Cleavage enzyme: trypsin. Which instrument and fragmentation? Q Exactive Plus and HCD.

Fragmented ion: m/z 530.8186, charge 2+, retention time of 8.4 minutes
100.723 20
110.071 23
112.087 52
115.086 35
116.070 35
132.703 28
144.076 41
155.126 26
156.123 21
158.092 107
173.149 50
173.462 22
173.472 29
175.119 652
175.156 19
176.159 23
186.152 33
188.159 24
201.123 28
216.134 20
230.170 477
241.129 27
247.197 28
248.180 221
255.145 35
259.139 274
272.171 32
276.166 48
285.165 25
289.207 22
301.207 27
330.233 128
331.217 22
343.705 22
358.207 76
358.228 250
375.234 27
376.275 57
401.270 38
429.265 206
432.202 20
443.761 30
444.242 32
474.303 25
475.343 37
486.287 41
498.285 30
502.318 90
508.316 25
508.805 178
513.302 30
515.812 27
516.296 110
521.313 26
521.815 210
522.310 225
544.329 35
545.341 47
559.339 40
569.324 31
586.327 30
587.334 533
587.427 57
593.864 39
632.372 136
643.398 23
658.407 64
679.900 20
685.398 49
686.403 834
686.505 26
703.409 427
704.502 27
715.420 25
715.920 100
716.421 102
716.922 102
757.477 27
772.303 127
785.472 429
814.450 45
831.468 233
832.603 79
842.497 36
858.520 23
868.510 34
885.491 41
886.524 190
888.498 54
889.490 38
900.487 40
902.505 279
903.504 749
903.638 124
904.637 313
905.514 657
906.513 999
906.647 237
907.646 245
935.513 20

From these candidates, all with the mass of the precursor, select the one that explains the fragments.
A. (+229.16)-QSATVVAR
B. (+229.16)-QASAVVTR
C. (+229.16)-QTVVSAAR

The answer is B, (+229.16)-QASAVVTR.

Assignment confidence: very strong, 99%
Matched peaks:
mz,ion
686.403,b5
175.119,y1
587.334,b4
230.170,whole tag
785.472,b6
703.409,y7
259.139,y2-NH3
358.228,b1
522.310,precursor-NH3^2
521.815,precursor-H2O^2
429.265,b2
886.524,b7
632.372,y6
330.233,a1
516.296,b3
158.092,y1-NH3
358.207,y3-NH3
658.407,a5
112.087,immonium R-NH3
685.398,y7-H2O
276.166,y2
545.341,y5
559.339,a4
401.270,a2
868.510,b7-H2O
569.324,b4-H2O
498.285,b3-H2O
201.123,int(VT)
757.477,a6
375.234,y3
474.303,y4
858.520,a7